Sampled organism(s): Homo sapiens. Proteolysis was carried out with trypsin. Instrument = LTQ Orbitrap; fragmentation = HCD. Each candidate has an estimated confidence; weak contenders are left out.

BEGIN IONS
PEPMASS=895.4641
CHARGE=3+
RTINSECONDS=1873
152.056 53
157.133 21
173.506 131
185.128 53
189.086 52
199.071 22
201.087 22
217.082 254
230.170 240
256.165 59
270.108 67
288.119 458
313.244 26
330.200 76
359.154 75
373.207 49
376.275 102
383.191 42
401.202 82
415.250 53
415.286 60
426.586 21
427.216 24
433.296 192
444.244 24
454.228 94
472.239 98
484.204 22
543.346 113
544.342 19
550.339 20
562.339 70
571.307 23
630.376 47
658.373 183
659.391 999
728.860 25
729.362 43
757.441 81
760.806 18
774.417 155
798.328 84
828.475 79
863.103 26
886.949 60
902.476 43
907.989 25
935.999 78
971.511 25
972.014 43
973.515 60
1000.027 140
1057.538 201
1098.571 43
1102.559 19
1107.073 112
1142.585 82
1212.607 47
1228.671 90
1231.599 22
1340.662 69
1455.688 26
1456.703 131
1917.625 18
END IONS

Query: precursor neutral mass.
Evaluating 3 × (m/z − 1.00728) gives 2683.370 Da.

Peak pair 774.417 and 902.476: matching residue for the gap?
The observed gap, 128.059, agrees with the residue mass of glutamine (Q), 128.059.

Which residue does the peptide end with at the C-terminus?
Residue: lysine (K).

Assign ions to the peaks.
y(1) (376.275); y(2) (433.296); y(3) (562.339); y(4) (659.391); y(4)++ (330.200); y(5) (774.417); y(6) (902.476); y(7) (973.515); y(8) (1102.559); y(9) (1231.599); y(12) (1456.703); y(12)++ (728.860); y(14)++ (935.999); y(15)++ (971.511); y(16)++ (1000.027); y(17)++ (1057.538); y(18)++ (1107.073); y(19)++ (1142.585); b(2) (217.082); b(3) (288.119); b(4) (401.202); b(5) (472.239); b(6) (571.307); b(11) (1228.671); y(2)-H2O (415.286); b(2)-H2O (199.071); b(3)-H2O (270.108); b(4)-H2O (383.191); b(5)-H2O (454.228); a(2) (189.086); a(4) (373.207); a(5) (444.244); AL-CO internal (157.133); AL internal (185.128); EA internal (201.087); ALA internal (256.165); PGAEE internal (484.204); GAGK(tmt) internal (543.346); intact tag (230.170); y(12)++ M+1 (729.362); y(15)++ M+1 (972.014)

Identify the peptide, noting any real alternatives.
#1 SEALAVDGAGK(tmt)PGAEEAQDPEGK(tmt) [0.99]

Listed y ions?
y1, y2, y3, y4, y5, y6, y7, y8, y9, y12, y14, y15, y16, y17, y18 and y19.

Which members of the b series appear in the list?
b2, b3, b4, b5, b6 and b11.

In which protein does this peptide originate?
Chromogranin-A (CHGA, P10645), residues 272 to 294.

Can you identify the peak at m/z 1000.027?
m/z 1000.027 corresponds to y(16)++, i.e. the last 16 residues (GAGKPGAEEAQDPEGK), charge 2+.